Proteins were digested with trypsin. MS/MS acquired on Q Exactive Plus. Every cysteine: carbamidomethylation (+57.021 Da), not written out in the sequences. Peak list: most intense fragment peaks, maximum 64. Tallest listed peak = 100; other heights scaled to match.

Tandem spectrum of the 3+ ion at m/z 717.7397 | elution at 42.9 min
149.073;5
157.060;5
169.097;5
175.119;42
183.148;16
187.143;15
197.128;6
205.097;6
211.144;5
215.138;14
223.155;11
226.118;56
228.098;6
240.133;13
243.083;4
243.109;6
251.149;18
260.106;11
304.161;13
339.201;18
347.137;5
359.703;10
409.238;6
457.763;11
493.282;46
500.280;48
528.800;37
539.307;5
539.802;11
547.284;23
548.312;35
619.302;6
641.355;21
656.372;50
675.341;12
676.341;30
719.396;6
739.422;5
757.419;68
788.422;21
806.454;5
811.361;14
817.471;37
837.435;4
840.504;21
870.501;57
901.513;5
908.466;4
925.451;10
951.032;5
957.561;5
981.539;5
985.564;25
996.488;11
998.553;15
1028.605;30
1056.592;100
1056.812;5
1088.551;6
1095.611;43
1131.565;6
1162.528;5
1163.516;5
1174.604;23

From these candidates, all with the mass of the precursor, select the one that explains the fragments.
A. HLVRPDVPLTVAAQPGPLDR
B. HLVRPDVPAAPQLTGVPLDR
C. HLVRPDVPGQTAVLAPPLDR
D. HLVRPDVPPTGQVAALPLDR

Chosen: B (HLVRPDVPAAPQLTGVPLDR). Ion types: b and y; matched: 9 for A, 19 for B, 9 for C and 9 for D.

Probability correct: 0.99
Labelled peaks:
ion	m/z
internal-PA	169.097
y(1)	175.119
internal-PL-CO	183.148
internal-LT-CO	187.143
internal-VP	197.128
internal-PL	211.144
internal-LT	215.138
a(2)	223.155
internal-PQ	226.118
internal-PAA	240.133
b(2)	251.149
internal-PQL	339.201
b(6)++	359.703
b(7)++	409.238
b(8)++	457.763
b(9)++	493.282
y(4)	500.280
b(10)++	528.800
y(10)-H2O++	539.307
y(10)-NH3++	539.802
y(10)++	548.312
b(12)++	641.355
y(6)	656.372
y(7)	757.419
b(7)	817.471
y(8)	870.501
y(18)++	951.032
a(9)	957.561
y(9)-NH3	981.539
b(9)	985.564
y(9)	998.553
a(10)	1028.605
b(10)	1056.592
y(10)	1095.611